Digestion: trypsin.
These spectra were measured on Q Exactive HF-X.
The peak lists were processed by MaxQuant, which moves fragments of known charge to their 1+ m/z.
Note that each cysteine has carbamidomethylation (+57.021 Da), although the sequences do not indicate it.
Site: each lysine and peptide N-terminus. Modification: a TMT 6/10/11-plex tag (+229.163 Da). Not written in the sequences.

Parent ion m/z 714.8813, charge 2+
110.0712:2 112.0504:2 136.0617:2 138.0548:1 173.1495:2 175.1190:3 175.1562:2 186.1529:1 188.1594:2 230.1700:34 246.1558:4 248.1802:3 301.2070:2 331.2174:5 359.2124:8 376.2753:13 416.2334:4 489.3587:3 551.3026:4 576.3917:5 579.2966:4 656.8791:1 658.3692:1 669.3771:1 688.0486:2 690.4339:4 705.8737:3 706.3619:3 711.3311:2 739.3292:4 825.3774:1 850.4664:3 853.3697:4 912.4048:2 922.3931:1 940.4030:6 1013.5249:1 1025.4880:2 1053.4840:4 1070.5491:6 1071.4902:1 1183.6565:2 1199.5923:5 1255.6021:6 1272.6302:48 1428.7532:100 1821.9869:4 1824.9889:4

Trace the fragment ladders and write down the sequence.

For the precursor at m/z 714.8813 in charge state 2+, the neutral mass is 1427.748 Da.

Take water plus a proton (19.018) as the start and read the y series from the C-terminus:
y1 376.2753: +357.2575 = K(+229.16)
y2 489.3587: +113.0834 = L/I
y3 576.3917: +87.0330 = S
y4 690.4339: +114.0422 = N
y5 850.4664: +160.0325 = C(+57.02)
y6 1013.5249: +163.0585 = Y
y7 1070.5491: +57.0242 = G
Last y ion to MH+: 358.21 = E with the terminal +229.16

b ladder, read from the N-terminal end, beginning with a proton (1.007):
b1 359.2124: +358.2051 = E with the terminal +229.16
b2 416.2334: +57.0210 = G
b3 579.2966: +163.0632 = Y
b4 739.3292: +160.0326 = C(+57.02)
b5 853.3697: +114.0405 = N
b6 940.4030: +87.0333 = S
b7 1053.4840: +113.0810 = L/I
What remains between the final b ion and the whole peptide (MH+, less water)? 357.26 = K(+229.16)

So the match is EGYCNSLK, and its mass works out to 1427.748 Da. These steps cannot tell L from I.

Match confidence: confident, 99%
Matched peaks: 230.1700 -> cleaved tag, 331.2174 -> a1, 359.2124 -> b1, 376.2753 -> y1, 416.2334 -> b2, 489.3587 -> y2, 551.3026 -> a3, 576.3917 -> y3, 579.2966 -> b3, 690.4339 -> y4, 705.8737 -> parent-H2O^2, 706.3619 -> parent-NH3^2, 711.3311 -> a4, 739.3292 -> b4, 825.3774 -> a5, 850.4664 -> y5, 853.3697 -> b5, 912.4048 -> a6, 922.3931 -> b6-H2O, 940.4030 -> b6, 1013.5249 -> y6, 1025.4880 -> a7, 1053.4840 -> b7, 1070.5491 -> y7, 1428.7532 -> parent